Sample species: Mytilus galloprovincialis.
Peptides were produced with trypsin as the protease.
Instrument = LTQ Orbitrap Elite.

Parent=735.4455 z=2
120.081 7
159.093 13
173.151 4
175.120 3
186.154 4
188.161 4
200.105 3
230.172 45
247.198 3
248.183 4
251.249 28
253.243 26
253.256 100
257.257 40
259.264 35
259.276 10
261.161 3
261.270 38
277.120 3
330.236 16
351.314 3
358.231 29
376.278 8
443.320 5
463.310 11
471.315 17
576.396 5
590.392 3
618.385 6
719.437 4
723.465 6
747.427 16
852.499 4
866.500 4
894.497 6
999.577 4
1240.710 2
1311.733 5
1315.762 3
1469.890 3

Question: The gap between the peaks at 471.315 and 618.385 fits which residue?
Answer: The gap amounts to 147.070; the matching residue is phenylalanine (F) at residue mass 147.068.

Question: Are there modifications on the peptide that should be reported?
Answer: Yep: a TMT 6/10/11-plex tag on the N-terminus and a TMT 6/10/11-plex tag on K8.

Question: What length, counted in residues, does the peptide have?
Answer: 8 residues long.

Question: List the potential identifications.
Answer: [+229.1629]-QLFEFLSK[+229.1629], 99%

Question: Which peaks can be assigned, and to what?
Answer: 120.08 is imm F, 230.17 is intact tag, 330.24 is a1, 358.23 is b1, 376.28 is y1, 443.32 is a2, 463.31 is y2, 471.32 is b2, 576.40 is y3, 590.39 is a3, 618.39 is b3, 719.44 is a4, 723.47 is y4, 747.43 is b4, 852.50 is y5, 866.50 is a5, 894.50 is b5, 999.58 is y6, 1469.89 is p